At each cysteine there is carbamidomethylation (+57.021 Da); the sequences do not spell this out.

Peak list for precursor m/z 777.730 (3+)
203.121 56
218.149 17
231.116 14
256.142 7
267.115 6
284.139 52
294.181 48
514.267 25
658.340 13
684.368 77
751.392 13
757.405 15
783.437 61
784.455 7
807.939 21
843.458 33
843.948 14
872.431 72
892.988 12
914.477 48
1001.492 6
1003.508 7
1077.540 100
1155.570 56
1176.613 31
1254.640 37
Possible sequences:
1) TKVDVDVDPWVYMVGLGYKF: 95%
Chemical formula: C111H163N23O30S | Calculated monoisotopic mass: 2330.1657 Da | From protein: Outer membrane protein OprG (oprG, Q88QI8) | Organism: Pseudomonas putida | Precursor neutral mass: 2330.168 Da
Annotation: 294.181 -> y2, 514.267 -> y4, 684.368 -> y6, 783.437 -> y7, 914.477 -> y8, 1077.540 -> y9, 1176.613 -> y10, 658.340 -> b6, 757.405 -> b7, 872.431 -> b8, 1155.570 -> b10, 1254.640 -> b11, 203.121 -> int MV-CO, 231.116 -> int MV, 256.142 -> int PW-CO, 284.139 -> int PW

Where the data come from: Taxon: Pseudomonas putida KT2440. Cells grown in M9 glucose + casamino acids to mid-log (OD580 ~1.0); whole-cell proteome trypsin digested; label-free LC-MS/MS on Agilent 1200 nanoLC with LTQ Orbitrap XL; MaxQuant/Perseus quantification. Protein cleavage by trypsin. MS used: LTQ Orbitrap XL.